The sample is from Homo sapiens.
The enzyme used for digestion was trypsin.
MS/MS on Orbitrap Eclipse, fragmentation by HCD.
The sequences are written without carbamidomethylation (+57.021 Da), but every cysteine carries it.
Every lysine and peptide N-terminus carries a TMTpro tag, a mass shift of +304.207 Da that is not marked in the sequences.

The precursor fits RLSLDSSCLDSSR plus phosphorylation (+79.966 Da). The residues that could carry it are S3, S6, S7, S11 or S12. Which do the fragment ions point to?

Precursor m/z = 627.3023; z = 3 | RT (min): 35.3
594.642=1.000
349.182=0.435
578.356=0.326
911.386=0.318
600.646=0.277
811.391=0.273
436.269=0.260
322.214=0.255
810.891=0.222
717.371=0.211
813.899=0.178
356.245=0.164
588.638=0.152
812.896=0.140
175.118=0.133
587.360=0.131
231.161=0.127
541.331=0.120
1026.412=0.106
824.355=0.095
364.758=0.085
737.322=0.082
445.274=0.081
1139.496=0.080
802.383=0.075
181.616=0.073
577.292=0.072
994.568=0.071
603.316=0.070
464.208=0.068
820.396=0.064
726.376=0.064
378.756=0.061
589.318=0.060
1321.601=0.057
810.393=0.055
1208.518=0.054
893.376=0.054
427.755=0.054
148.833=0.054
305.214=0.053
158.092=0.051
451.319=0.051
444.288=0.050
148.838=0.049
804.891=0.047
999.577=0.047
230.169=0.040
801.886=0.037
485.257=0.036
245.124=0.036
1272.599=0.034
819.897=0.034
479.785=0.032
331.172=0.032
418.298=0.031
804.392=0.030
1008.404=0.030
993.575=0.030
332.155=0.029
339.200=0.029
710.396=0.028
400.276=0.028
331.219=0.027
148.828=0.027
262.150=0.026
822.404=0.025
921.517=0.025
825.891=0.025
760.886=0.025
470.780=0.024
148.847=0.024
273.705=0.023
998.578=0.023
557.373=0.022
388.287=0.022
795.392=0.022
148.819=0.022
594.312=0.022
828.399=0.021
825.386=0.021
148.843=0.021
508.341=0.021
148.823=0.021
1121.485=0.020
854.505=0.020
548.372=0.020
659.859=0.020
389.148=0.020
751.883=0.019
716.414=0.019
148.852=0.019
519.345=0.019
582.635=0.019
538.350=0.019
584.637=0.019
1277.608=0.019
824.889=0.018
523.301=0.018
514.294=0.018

The modification is located at S3, i.e. RLS[Phospho]LDSSCLDSSR. Judged by y8+ at 911.386, y9+ at 1026.412 and y10+ at 1139.496, the fit is to S3 and not to S6. Agreement with y7+ at 824.355, y8+ at 911.386 and y9+ at 1026.412 is found for S3 but not for S7. A fit to y3+ at 349.182, y8+ at 911.386 and y9+ at 1026.412 is obtained with S3 and not with S11.

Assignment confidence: 99%
Identified fragments: {"158.092": "y1-NH3+", "175.118": "y1+", "231.161": "b1++", "245.124": "y2-NH3+", "262.150": "y2+", "305.214": "cleaved tag", "322.214": "b3-H3PO4++", "331.172": "y3-H2O+", "332.155": "y3-NH3+", "349.182": "y3+", "378.756": "b4-H3PO4++", "389.148": "int CLD", "436.269": "b5-H3PO4++", "464.208": "y4+", "479.785": "b6-H3PO4++", "485.257": "b5++", "523.301": "b7-H3PO4++", "557.373": "b2-NH3+", "577.292": "y5+", "594.642": "parent-H3PO4+++", "603.316": "b8-H3PO4++", "659.859": "b9-H3PO4++", "717.371": "b10-H3PO4++", "737.322": "y6+", "760.886": "b11-H3PO4++", "824.355": "y7+", "893.376": "y8-H2O+", "911.386": "y8+", "1008.404": "y9-H2O+", "1026.412": "y9+", "1121.485": "y10-H2O+", "1139.496": "y10+", "1208.518": "y11-H3PO4+", "1321.601": "y12-H3PO4+"}